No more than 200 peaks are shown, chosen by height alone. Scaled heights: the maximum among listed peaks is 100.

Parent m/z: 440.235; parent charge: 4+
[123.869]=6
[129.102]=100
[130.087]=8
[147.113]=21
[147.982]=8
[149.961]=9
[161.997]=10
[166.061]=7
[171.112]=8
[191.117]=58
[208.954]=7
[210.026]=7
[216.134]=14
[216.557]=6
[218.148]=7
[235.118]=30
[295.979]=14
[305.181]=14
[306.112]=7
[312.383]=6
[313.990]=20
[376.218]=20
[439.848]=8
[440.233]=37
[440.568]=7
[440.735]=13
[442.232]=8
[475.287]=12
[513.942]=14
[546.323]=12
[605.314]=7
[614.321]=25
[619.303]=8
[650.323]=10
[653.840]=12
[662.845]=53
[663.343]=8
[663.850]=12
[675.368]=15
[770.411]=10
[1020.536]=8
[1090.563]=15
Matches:
1. AFSKPHASEKEAVASAK (99%)
Modifications: none
Monoisotopic mass: 1756.9108 Da
Intensity explained: 78%
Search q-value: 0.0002
Neutral mass: 1756.911 Da
Order taken from the database: A1-F2, S3-K4, A7-K10
Assigned peaks: y1-18 = 129.102, y1-17 = 130.087, y1 = 147.113, internal-AV = 171.112, a2 = 191.117, internal-SK = 216.134, y2 = 218.148, internal-PH = 235.118, y3 = 305.181, y4 = 376.218, p^4+ = 440.233, y13^3+ = 442.232, y5 = 475.287, y15^3+ = 513.942, y6 = 546.323, y12-18^2+ = 605.314, y12^2+ = 614.321, internal-PHASEK = 650.323, y13-18^2+ = 653.840, y13^2+ = 662.845, y13^2+ 13C = 663.343, y13^2+ 13C2 = 663.850, y7 = 675.368, y15^2+ = 770.411, y11 = 1090.563

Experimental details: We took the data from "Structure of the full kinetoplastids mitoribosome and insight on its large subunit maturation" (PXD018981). The study covers Leishmania tarentolae and Trypanosoma cruzi cruzi. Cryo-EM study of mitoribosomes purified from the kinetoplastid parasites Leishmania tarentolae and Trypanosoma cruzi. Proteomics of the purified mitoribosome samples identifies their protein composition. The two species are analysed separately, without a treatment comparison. Digestion enzyme: trypsin. Instrument = Q Exactive.